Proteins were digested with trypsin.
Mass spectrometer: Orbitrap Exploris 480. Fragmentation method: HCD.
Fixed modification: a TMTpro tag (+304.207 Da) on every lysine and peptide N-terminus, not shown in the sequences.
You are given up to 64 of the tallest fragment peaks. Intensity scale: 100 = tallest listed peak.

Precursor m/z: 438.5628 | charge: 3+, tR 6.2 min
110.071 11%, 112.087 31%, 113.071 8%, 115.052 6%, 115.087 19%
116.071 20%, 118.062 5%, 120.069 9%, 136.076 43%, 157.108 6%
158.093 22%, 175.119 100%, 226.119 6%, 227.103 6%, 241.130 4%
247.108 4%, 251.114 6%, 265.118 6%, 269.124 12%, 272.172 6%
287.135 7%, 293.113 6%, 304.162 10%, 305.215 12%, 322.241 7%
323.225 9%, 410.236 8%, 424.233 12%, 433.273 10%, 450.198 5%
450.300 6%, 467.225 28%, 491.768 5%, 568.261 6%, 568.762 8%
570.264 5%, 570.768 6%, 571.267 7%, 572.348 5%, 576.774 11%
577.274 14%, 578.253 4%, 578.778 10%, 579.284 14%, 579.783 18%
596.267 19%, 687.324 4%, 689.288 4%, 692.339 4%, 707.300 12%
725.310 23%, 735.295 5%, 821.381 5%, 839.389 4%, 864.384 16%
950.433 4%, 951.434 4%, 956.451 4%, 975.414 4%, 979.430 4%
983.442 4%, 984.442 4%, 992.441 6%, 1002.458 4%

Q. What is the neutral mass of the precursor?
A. Applying (m/z − 1.00728) × 3 yields 1312.667 Da.

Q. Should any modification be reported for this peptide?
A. No modifications to list.

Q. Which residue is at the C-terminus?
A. R, arginine.

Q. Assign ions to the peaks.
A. 112.087: Imm-R-NH3 | 136.076: Imm-Y | 157.108: y1-H2O+ | 158.093: y1-NH3+ | 175.119: y1+ | 265.118: internal EY-CO | 287.135: y2-NH3+ | 293.113: internal EY | 304.162: y2+ | 305.215: intact tag | 424.233: b4++ | 433.273: b1+ | 450.198: y3-NH3+ | 467.225: y3+ | 572.348: b2-NH3+ | 578.253: y4-H2O+ | 596.267: y4+ | 707.300: y5-H2O+ | 725.310: y5+ | 864.384: y6-NH3+

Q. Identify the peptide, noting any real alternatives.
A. QREEYER (very high, 99%)

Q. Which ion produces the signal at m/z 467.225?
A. The signal at m/z 467.225 is annotated y3+: the last 3 residues (YER), charge 1+.

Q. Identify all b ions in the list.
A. b1 and b4.

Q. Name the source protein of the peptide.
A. Nucleoprotein TPR (TPR, P12270), residues 440 to 446.

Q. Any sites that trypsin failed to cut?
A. 1, C-terminal to R2.